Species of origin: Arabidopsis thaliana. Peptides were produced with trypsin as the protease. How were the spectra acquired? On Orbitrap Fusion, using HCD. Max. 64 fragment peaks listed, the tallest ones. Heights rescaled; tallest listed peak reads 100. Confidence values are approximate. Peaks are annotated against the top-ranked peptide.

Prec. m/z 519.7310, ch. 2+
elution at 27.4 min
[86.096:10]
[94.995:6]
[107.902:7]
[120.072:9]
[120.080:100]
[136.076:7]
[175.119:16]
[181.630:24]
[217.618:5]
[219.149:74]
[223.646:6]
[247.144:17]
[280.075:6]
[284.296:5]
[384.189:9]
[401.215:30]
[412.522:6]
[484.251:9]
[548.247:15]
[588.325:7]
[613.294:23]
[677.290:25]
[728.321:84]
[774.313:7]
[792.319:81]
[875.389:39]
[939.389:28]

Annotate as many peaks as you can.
{"y1": 175.119, "y3": 401.215, "y4": 548.247, "y5": 677.290, "y6": 792.319, "y7": 939.389, "b2": 247.144, "y3-NH3": 384.189, "y4-CH4SO": 484.251, "y5-CH4SO": 613.294, "y6-CH4SO": 728.321, "y6-H2O": 774.313, "y7-CH4SO": 875.389, "a2": 219.149, "immonium F": 120.080}

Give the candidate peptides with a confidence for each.
VFDEM(+15.99)PER, confident

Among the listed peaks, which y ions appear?
y1, y3, y4, y5, y6 and y7.

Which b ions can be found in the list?
b2.

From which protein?
Small ribosomal subunit protein mS79 (rPPR3b) (At3g13160, Q9LK57), residues 128 to 135 (shared; other genes: 34).

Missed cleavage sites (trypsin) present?
No, none.